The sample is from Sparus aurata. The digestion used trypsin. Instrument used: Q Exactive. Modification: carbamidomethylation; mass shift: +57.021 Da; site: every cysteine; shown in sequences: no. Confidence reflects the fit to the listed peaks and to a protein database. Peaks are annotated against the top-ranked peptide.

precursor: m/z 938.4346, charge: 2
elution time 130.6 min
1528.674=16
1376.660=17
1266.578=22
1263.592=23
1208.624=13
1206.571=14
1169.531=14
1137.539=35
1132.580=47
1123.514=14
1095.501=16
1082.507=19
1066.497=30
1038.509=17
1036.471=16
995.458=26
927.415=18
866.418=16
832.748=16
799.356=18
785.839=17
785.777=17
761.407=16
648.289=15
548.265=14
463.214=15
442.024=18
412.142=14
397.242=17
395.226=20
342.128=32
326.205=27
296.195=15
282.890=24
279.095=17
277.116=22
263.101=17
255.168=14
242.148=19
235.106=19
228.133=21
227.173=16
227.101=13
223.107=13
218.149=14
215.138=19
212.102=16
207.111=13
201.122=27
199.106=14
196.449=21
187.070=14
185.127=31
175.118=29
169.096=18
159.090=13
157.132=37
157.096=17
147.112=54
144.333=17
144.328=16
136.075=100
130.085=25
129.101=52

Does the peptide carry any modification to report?
No, nothing to report.

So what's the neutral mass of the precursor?
1874.855 Da, obtained as 2 × (m/z − 1.00728).

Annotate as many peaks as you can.
147.112 = y1 +K | 395.226 = y3 +TF | 866.418 = y7 | 995.458 = y8 +E | 1066.497 = y9 +A | 1137.539 = y10 +A | 1266.578 = y11 +E | 1528.674 = y13 +DF | 185.127 = b2 +AL | 463.214 = b4 +YD | 129.101 = y1-18 | 130.085 = y1-17 | 157.132 = a2 | 136.075 = immonium Y

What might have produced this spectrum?
ALYDFEAAEDNELTFK [firm]

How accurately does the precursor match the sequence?
We calculate m/z 938.4360, so the error is -1.5 ppm.

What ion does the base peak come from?
The ion at m/z 136.075 is immonium Y, corresponding to the immonium ion of tyrosine.

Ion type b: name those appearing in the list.
b2 and b4.